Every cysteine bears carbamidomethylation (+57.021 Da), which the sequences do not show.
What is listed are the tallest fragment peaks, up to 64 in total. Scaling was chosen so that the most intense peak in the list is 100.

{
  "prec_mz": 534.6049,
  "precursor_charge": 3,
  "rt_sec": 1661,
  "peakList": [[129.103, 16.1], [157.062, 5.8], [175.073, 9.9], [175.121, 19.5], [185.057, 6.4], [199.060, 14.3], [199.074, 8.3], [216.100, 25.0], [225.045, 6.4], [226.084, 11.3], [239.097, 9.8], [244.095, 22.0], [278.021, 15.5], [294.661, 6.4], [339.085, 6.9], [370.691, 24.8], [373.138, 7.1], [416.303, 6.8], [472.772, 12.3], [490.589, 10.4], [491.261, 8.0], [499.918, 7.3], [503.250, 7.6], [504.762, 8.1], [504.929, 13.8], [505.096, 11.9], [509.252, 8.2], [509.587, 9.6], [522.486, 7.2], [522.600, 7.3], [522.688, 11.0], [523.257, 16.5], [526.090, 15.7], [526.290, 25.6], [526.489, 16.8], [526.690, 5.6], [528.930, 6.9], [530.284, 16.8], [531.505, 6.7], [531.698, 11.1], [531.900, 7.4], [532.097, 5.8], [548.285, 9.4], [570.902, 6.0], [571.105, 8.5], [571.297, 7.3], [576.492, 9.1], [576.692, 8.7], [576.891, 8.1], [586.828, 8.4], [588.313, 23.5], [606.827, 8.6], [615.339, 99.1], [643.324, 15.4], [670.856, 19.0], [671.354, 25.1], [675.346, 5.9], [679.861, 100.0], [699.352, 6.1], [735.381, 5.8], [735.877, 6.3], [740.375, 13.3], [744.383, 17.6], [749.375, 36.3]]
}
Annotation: 175.121 (y1), 416.303 (y3), 472.772 (y7^2), 530.284 (y8^2), 586.828 (y9^2), 615.339 (y10^2), 679.861 (y11^2), 744.383 (y12^2), 244.095 (b2), 373.138 (b3), 606.827 (y10-NH3^2), 670.856 (y11-H2O^2), 671.354 (y11-NH3^2), 735.381 (y12-H2O^2), 226.084 (b2-H2O), 216.100 (a2), 528.930 (precursor-NH3^3), 735.877 (y12-H2O^2+i)
Putative IDs:
1. NEEGLDRNEEIKR: confident, 99%
Mods: none | Mass error: +7.7 ppm | From protein: A-kinase anchor protein 1, mitochondrial (AKAP1, Q92667) | Protein positions: 334-346 | Organism: Homo sapiens | Order not shown by the fragments: R7-E10, I11-K12

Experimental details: The sample comes from Homo sapiens. The protease here was trypsin. Which fragmentation method? HCD.